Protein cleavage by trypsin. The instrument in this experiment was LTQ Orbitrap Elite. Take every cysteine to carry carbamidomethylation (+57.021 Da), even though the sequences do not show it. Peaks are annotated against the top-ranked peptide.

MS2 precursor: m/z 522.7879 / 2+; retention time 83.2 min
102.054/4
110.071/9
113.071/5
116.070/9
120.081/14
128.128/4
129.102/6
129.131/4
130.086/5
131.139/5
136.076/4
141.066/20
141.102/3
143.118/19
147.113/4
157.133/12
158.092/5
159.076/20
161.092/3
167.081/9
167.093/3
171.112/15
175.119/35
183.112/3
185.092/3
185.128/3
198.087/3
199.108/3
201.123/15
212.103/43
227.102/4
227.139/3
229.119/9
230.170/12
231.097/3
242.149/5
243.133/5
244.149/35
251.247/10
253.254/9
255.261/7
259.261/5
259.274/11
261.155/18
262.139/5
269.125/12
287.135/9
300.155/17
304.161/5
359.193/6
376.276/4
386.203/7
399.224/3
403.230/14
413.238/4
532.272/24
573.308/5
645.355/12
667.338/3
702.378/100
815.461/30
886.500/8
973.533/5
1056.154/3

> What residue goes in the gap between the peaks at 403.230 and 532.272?
Taking the difference yields 129.042, in agreement with glutamate (E), residue mass 129.043.

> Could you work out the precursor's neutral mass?
The expression (m/z − 1.00728) × 2 evaluates to 1043.561 Da.

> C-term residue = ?
Arginine (R).

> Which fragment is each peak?
y6 702.378, b3-H2O 212.103, y1 175.119, y7 815.461, y4 532.272, b2-H2O 141.066, b2 159.076, internal-LG-CO 143.118, internal-GIE 300.155, internal-EV-CO 201.123, internal-LG 171.112, y3 403.230, internal-AL-CO 157.133, y5 645.355, y2-NH3 287.135, internal-EV 229.119, y8 886.500, y3-NH3 386.203, internal-IE 243.133, internal-ALG 242.149, y1-NH3 158.092, y2 304.161, y9 973.533, internal-LGIE 413.238, imm E 102.054, internal-AL 185.128, internal-GIEV 399.224

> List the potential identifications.
ASALGIEVER
Assignment confidence: near certain, 99%

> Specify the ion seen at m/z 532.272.
The peak at m/z 532.272 is y4: the last 4 residues (EVER), charge 1+.

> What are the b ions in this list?
b2.